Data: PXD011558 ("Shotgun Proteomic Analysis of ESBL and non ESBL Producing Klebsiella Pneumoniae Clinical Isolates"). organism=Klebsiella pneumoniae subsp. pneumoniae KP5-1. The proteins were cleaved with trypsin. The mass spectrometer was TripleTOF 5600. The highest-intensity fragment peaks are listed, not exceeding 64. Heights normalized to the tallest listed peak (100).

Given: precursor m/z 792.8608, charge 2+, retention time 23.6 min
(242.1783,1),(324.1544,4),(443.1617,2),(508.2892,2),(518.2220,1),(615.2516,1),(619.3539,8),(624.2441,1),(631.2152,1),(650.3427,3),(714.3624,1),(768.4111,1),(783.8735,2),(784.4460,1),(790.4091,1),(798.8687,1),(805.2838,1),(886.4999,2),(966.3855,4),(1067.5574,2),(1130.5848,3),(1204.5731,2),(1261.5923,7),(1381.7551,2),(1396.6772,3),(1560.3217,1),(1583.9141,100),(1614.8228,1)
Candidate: WHGHFEGDPALYR - probable
Mods: none; Explained intensity: 15%; Bonds covered: 4 of 12; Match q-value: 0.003; Neutral mass: 1583.707 Da; Stretches of unproven order: W1-H2, F5-D8, P9-R13
Peak assignments: y5 (619.3539); y11 (1261.5923); b8 (966.3855); y10 (1204.5731); p-H2O²⁺ (783.8735); b4 (518.2220)